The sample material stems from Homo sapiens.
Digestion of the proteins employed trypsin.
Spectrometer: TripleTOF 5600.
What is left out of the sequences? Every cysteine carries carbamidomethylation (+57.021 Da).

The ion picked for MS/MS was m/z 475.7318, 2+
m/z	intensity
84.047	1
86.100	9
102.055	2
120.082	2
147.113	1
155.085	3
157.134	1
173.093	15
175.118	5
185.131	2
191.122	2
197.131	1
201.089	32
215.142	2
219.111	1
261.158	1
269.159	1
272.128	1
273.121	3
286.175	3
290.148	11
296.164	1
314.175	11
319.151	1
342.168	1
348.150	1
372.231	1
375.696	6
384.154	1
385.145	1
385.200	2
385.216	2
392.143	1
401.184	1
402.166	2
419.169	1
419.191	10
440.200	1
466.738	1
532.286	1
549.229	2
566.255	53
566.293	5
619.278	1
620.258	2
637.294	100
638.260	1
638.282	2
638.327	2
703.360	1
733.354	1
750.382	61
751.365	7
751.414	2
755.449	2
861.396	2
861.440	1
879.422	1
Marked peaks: 102.055 (imm E), 120.082 (imm F), 157.134 (internal IA-CO), 173.093 (a2), 175.118 (y1), 185.131 (internal IA), 201.089 (b2), 273.121 (y2-NH3), 286.175 (a3), 290.148 (y2), 296.164 (b3-H2O), 314.175 (b3), 319.151 (y5^2+), 375.696 (y6^2+), 385.216 (b4), 401.184 (y3-H2O), 402.166 (y3-NH3), 419.191 (y3), 466.738 (p-H2O^2+), 532.286 (b5), 549.229 (y4-NH3), 566.255 (y4), 619.278 (y5-H2O), 620.258 (y5-NH3), 637.294 (y5), 733.354 (y6-NH3), 750.382 (y6), 861.396 (y7-H2O), 879.422 (y7)
Possible peptides:
1) AEIAFEDR (confidence 99%)
PTMs: none | Monoisotopic mass: 949.4505 Da | Share of listed intensity explained: 85% | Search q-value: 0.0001 | Protein's organism: Homo sapiens | Observed mass: 949.449 Da | Stretches of unproven order: none